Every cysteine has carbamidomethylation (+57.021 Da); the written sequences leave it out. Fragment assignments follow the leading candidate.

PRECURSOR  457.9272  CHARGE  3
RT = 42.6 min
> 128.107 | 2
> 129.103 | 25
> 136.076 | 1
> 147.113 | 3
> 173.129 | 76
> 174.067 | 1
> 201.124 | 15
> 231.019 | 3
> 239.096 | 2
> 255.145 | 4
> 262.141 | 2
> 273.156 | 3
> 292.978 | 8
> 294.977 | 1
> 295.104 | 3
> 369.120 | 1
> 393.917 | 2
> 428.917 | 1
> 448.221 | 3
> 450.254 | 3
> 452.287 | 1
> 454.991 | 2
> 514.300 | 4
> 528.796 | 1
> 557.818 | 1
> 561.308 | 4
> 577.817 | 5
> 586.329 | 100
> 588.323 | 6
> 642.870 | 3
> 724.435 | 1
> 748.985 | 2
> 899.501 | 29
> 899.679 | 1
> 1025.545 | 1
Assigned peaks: 147.11 -> y1 +K, 262.14 -> y2 +D, 448.22 -> y3 +W, 561.31 -> y4 +I, 899.50 -> y7 +PLQ, 450.25 -> y7²⁺, 514.30 -> y8²⁺ +K, 557.82 -> y9²⁺ +S, 586.33 -> y10²⁺ +G, 642.87 -> y11²⁺ +I, 428.92 -> y11³⁺, 201.12 -> b2 +SI, 129.10 -> y1-H2O, 577.82 -> y10-NH3²⁺, 173.13 -> a2, 255.15 -> internal-GSK-H2O, 273.16 -> internal-GSK, 452.29 -> internal-PLQI
Interpretation: SIGSKPLQIWDK, 99%
Mods: none
Chemical formula: C63H102N16O18
Mass error: +2.9 ppm
Matched intensity: 87%
Organism: Homo sapiens
Measured neutral mass: 1370.760 Da
Order not fixed by the main ion series: P6-Q8

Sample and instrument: The sample originates from Homo sapiens. Fragmented using HCD.